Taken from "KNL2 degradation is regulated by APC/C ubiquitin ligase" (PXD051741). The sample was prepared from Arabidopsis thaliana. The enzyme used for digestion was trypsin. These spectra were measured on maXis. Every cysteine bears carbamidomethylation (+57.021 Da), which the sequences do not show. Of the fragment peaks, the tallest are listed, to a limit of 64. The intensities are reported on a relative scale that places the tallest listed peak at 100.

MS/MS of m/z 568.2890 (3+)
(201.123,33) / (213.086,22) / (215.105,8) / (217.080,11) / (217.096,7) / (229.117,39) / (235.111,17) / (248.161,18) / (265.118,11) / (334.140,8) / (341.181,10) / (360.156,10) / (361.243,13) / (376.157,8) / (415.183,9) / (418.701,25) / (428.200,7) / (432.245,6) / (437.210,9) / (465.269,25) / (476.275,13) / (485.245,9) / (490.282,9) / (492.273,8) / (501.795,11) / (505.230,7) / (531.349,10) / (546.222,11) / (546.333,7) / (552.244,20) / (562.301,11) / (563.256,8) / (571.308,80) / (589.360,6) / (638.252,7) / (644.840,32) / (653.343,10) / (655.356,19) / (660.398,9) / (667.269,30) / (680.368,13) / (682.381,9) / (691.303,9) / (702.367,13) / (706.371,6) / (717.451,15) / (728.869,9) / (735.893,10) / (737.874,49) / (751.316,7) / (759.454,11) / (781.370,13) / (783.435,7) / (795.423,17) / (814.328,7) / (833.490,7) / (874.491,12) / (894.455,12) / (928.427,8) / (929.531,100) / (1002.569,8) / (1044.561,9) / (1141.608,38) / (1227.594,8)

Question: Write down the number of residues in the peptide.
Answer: Residue count: 15.

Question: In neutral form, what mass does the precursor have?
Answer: 1701.845 Da, from (m/z − 1.00728) × 3.

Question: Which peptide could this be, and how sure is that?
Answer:
1. DLADFPDPDKIDLTK 0.99

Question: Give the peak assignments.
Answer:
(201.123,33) a2+ / (213.086,22) internal PD / (215.105,8) ? / (217.080,11) ? / (217.096,7) ? / (229.117,39) b2+ / (235.111,17) ? / (248.161,18) y2+ / (265.118,11) ? / (334.140,8) internal ADF / (341.181,10) internal PDK / (360.156,10) internal DFP / (361.243,13) y3+ / (376.157,8) ? / (415.183,9) b4+ / (418.701,25) ? / (428.200,7) ? / (432.245,6) ? / (437.210,9) ? / (465.269,25) y8++ / (476.275,13) y4+ / (485.245,9) ? / (490.282,9) ? / (492.273,8) ? / (501.795,11) ? / (505.230,7) ? / (531.349,10) ? / (546.222,11) ? / (546.333,7) ? / (552.244,20) ? / (562.301,11) y10-H2O++ / (563.256,8) ? / (571.308,80) y10++ / (589.360,6) y5+ / (638.252,7) ? / (644.840,32) y11++ / (653.343,10) ? / (655.356,19) ? / (660.398,9) ? / (667.269,30) ? / (680.368,13) ? / (682.381,9) internal PDKIDL / (691.303,9) ? / (702.367,13) y12++ / (706.371,6) ? / (717.451,15) y6+ / (728.869,9) y13-H2O++ / (735.893,10) ? / (737.874,49) y13++ / (751.316,7) ? / (759.454,11) ? / (781.370,13) ? / (783.435,7) ? / (795.423,17) ? / (814.328,7) ? / (833.490,7) ? / (874.491,12) ? / (894.455,12) ? / (928.427,8) ? / (929.531,100) y8+ / (1002.569,8) ? / (1044.561,9) y9+ / (1141.608,38) y10+ / (1227.594,8) b11+

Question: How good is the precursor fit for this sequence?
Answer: The theoretical value, m/z 568.2893, yields a relative error of -0.6 ppm.